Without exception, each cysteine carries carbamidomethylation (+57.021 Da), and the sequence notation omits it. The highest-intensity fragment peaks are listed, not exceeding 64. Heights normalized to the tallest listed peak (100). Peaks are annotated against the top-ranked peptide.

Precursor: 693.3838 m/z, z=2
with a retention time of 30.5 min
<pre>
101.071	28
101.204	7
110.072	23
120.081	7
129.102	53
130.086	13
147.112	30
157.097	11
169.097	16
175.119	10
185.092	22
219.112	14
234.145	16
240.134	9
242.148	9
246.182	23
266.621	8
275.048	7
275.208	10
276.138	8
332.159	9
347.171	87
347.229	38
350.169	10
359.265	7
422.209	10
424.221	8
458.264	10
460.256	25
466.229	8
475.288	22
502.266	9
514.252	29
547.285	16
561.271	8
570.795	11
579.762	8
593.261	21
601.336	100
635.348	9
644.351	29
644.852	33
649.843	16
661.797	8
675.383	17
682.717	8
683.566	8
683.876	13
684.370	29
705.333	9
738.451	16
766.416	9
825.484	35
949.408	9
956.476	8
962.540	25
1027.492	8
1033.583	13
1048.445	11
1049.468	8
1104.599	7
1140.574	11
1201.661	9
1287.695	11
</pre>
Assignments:
- y1 +K, 147.112
- y2 +V, 246.182
- y3 +I, 359.265
- y8, 738.451
- y9 +S, 825.484
- y10 +H, 962.540
- y11 +A, 1033.583
- y12 +A, 1104.599
- y13 +P, 1201.661
- y13++, 601.336
- y14++ +S, 644.852
- b2 +PS, 185.092
- b5 +PAA, 424.221
- b6 +H, 561.271
- b8 +SG, 705.333
- b12, 1027.492
- b12++, 514.252
- b13 +I, 1140.574
- b13++, 570.795
- y1-H2O, 129.102
- y1-NH3, 130.086
- a2, 157.097
- precursor-H2O++, 684.370
- int. PA, 169.097
- int. PAA, 240.134
- H immonium, 110.072
Possible peptides: {"PSPAAHSGPGPAIVK": "99%"}
PTMs: none
Molecular formula: C62H100N18O18
Precursor mass error: +4.9 ppm
Bond coverage: 11 of 14
Protein's organism: Marchantia polymorpha
Termini: one end was not made by the enzyme
Order taken from the database: P9-A12

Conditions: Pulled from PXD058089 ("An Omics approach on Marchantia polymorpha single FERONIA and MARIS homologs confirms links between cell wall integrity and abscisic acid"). Sample organism: Marchantia polymorpha. The protein sample was treated with trypsin for digestion. Note that the data were acquired on Q Exactive Plus with HCD fragmentation.